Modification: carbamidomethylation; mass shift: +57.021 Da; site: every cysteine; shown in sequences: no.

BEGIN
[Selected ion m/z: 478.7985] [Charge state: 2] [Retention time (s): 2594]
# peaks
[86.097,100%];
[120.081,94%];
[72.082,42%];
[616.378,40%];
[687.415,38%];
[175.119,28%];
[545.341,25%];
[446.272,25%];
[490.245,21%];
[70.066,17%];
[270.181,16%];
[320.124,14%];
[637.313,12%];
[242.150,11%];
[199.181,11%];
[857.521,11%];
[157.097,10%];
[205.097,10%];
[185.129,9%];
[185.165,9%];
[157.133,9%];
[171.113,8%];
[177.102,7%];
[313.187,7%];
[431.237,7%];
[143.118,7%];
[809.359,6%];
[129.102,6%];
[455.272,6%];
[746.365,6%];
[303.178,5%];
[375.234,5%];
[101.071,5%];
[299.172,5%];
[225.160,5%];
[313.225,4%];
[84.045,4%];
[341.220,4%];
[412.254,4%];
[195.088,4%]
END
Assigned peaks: 175.119 [y1]; 375.234 [y3]; 446.272 [y4]; 545.341 [y5]; 616.378 [y6]; 687.415 [y7]; 857.521 [y9]; 157.097 [b2]; 270.181 [b3]; 341.220 [b4]; 412.254 [b5]; 129.102 [a2]; 313.225 [a4]; 143.118 [int. GL-CO]; 157.133 [int. LA-CO]; 171.113 [int. GL]; 185.129 [int. LA]; 242.150 [int. GLA]; 313.187 [int. GLAA]; 72.082 [imm. V]; 86.097 [imm. L/I]
Candidates:
- VGLAAVASLR: 0.99
Modified residues: none
Chemical formula: C42H77N13O12
Monoisotopic mass: 955.5815 Da
From protein: RNA polymerase sigma factor 70 region 4 type 2 domain-containing protein (FRAAL0117, Q0RUE3)
Species: Frankia alni
Neutral mass: 955.582 Da
Residues the ladder does not order: S8-L9
Probable co-eluting peptide: FGDFPSMR/2 at m/z 478.72, with 205.097 [b2]; 320.124 [b3]; 490.245 [y4]; 637.313 [y5]; 809.359 [y7]

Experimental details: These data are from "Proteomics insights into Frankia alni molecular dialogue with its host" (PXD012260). Sample from Frankia alni ACN14a. Proteolysis was carried out with trypsin. Analysis was carried out on Q Exactive.